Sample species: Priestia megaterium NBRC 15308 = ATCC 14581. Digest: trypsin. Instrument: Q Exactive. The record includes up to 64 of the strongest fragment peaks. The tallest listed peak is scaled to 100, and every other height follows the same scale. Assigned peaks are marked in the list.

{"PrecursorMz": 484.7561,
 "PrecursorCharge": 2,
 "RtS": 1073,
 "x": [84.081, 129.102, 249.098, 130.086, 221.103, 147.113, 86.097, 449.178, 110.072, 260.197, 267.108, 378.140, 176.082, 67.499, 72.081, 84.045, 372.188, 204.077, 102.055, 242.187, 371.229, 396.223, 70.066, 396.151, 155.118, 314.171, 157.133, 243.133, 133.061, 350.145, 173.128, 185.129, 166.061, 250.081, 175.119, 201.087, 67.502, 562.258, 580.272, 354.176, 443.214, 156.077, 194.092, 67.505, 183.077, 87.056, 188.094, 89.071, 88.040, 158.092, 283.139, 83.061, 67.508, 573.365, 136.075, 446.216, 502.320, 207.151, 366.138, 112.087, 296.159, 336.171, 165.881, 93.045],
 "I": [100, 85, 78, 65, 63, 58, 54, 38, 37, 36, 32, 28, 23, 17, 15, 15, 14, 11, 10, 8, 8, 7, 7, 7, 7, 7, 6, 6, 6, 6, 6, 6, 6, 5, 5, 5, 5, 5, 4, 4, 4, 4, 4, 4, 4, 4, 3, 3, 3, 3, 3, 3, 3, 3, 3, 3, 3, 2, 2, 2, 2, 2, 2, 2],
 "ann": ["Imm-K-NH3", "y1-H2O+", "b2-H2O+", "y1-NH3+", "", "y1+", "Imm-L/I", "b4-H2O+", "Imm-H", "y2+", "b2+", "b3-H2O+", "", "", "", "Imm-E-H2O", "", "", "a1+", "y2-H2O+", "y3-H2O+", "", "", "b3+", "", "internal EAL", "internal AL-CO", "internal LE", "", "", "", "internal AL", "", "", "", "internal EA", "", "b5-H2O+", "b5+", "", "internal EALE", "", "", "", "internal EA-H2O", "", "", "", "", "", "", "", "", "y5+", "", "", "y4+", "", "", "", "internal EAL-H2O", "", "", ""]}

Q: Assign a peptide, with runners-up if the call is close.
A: EHEALEIK
Confidence in the match: 0.99
Could also be: n/a

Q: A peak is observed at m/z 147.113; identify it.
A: m/z 147.113: y1+, the last residue (K), charge 1+.

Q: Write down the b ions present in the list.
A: b2, b3 and b5.

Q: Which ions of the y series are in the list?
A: y1, y2, y4 and y5.

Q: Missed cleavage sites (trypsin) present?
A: No.